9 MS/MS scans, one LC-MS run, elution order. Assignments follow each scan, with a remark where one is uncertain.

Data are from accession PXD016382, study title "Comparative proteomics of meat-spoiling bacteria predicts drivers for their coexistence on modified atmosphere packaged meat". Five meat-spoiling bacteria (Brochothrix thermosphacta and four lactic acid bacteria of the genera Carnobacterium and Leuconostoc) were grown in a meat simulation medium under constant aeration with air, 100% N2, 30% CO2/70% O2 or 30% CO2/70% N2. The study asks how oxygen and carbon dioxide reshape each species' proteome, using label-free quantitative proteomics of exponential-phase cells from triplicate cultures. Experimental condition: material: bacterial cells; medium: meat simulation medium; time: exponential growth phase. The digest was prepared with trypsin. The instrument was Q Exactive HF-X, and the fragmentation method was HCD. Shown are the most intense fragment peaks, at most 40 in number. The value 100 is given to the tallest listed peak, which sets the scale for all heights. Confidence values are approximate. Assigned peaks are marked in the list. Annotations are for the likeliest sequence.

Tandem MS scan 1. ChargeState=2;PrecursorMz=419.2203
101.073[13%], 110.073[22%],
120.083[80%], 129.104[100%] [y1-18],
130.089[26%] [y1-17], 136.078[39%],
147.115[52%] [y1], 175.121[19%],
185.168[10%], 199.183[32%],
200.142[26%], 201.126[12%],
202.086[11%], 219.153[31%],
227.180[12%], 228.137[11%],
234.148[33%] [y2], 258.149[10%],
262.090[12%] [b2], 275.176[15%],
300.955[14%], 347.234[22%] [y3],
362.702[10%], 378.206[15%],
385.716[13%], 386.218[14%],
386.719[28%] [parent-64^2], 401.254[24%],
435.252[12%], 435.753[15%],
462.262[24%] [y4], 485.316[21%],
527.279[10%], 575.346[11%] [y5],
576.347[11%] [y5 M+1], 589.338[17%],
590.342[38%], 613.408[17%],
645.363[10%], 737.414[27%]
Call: M(ox)NLDISK as its M+1 isotope 0.99
Share of listed intensity explained: 35%
Order not fixed by the main ion series: M1-N2

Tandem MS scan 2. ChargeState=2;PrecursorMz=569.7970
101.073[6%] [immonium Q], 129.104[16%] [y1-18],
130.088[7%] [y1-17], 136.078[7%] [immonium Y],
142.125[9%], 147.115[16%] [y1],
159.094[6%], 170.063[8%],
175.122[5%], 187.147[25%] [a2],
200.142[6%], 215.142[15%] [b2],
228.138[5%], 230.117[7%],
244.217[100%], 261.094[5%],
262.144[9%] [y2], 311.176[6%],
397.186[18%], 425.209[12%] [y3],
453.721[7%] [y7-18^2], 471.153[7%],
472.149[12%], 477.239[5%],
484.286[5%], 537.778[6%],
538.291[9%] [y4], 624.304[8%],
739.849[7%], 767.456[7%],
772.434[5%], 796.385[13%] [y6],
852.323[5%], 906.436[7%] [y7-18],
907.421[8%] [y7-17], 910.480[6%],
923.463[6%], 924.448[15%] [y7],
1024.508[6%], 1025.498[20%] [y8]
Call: ITQEQ(deam)LYDK 0.85 / none of these 0.15
Share of listed intensity explained: 42%
Protein's organism: Carnobacterium maltaromaticum
Order not fixed by the main ion series: E4-Q5

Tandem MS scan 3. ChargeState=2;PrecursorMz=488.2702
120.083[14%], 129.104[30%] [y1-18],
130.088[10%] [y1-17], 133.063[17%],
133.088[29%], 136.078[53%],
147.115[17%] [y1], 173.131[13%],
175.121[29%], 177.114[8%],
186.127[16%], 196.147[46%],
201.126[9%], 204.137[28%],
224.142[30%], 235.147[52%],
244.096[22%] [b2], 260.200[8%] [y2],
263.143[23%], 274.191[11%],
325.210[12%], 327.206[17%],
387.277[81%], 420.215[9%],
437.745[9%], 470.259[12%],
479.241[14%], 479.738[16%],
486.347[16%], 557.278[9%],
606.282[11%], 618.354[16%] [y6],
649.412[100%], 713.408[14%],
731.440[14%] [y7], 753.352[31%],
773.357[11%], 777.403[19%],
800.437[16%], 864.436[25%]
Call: DQLTAGELK as its M+1 isotope 0.75 / none of these 0.25

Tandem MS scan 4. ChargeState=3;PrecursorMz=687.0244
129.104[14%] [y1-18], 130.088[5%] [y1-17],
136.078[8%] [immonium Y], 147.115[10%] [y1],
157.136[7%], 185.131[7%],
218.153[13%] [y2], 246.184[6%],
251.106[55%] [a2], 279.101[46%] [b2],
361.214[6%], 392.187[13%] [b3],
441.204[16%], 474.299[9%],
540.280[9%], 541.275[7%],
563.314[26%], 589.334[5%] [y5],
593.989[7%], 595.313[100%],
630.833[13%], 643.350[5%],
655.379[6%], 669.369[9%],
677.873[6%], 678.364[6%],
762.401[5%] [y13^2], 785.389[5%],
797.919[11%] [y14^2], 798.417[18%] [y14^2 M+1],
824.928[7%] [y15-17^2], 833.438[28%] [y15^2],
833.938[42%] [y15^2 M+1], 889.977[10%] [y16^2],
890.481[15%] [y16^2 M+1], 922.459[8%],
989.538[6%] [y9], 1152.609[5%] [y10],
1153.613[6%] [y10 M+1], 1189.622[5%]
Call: DYIAAENKYTNGKLEEAK as its M+2 isotope 0.90
Share of listed intensity explained: 55%
Protein's organism: Carnobacterium maltaromaticum
Order not fixed by the main ion series: D1-Y2, E6-K8, T10-K13, L14-E16

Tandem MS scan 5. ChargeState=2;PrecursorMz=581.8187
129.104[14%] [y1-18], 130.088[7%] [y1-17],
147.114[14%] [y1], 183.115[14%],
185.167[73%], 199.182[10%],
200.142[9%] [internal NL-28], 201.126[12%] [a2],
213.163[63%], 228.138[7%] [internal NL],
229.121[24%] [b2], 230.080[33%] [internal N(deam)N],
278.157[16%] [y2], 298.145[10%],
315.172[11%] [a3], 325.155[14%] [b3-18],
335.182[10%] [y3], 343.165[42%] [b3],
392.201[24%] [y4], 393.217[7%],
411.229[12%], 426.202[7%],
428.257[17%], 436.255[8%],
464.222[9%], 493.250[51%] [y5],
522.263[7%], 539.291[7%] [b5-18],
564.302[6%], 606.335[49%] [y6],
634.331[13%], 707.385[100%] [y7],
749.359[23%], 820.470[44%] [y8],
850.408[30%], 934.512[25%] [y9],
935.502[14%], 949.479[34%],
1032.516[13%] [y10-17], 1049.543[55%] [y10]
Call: LN(deam)NLTITGGMK 0.65 / LN(deam)NITITGGMK 0.25 / LNN(deam)ITITGGMK 0.10

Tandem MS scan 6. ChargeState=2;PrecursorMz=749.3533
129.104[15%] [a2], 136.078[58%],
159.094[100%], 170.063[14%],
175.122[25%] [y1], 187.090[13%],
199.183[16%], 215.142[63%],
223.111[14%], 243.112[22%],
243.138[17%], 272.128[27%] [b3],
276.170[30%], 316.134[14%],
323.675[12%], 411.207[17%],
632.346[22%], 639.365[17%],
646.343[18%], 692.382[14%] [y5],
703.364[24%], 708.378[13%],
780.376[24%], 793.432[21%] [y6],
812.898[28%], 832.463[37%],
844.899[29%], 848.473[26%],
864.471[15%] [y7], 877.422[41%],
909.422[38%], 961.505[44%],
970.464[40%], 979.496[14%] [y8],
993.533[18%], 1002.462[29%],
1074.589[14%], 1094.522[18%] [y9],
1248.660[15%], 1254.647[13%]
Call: VGDMDDATFEQIR as its M+1 isotope 0.90
Share of listed intensity explained: 14%
Protein's organism: Carnobacterium maltaromaticum
Order not fixed by the main ion series: V1-D3, F9-I12

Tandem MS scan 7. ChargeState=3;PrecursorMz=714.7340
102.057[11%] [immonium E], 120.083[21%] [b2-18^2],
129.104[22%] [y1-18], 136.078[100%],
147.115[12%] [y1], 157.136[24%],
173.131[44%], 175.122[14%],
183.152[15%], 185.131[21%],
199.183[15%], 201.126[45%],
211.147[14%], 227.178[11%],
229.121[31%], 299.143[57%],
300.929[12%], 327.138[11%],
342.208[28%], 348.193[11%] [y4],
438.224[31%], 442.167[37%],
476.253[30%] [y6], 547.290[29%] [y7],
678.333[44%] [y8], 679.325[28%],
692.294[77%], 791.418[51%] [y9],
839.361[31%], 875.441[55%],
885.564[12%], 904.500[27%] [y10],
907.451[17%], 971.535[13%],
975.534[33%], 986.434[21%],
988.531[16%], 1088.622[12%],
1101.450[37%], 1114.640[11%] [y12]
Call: QKEAVIATEGPLLIMAGAGSGK as its M+1 isotope 0.90
Share of listed intensity explained: 24%
Protein's organism: Carnobacterium maltaromaticum
Order not fixed by the main ion series: Q1-G10, P11-L12, G17-A18, G19-G21

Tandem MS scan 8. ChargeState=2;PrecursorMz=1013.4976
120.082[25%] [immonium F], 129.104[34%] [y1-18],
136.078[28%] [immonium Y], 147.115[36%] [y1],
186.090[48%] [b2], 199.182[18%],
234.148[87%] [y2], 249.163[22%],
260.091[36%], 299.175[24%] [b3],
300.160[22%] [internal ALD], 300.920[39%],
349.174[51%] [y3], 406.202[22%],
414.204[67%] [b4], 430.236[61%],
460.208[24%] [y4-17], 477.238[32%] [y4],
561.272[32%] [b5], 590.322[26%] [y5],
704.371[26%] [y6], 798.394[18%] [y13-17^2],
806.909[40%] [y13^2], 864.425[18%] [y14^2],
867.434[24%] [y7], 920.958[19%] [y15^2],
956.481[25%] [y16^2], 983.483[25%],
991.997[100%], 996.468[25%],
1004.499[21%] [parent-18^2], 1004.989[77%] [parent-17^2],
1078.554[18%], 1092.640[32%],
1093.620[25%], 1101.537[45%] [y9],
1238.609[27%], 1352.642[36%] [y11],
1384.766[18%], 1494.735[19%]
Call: (carb)-AALDFLNHSFYNLQDSK 0.85 / none of these 0.15
Share of listed intensity explained: 64%
Protein's organism: Carnobacterium maltaromaticum
Order not fixed by the main ion series: N7-H8, S9-F10

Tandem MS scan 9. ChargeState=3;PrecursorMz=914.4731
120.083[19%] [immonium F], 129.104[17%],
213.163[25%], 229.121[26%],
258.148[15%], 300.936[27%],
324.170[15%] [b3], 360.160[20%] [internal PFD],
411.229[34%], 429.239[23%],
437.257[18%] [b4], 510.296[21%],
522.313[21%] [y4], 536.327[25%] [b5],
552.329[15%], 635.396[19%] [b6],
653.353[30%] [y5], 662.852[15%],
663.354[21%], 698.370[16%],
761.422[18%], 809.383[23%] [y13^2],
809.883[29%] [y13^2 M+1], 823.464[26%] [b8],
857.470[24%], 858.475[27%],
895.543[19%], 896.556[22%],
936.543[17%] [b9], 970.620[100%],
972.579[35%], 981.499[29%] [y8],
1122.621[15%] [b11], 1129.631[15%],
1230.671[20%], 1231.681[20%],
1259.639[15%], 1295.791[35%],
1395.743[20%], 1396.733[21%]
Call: VSHIVVMGIGEPFDNYDNVMSFLR as its M+2 isotope 0.90
Share of listed intensity explained: 32%
Protein's organism: Carnobacterium maltaromaticum
Order not fixed by the main ion series: V1-H3, M7-G8, G10-E11, P12-Y16, D17-V19, S21-R24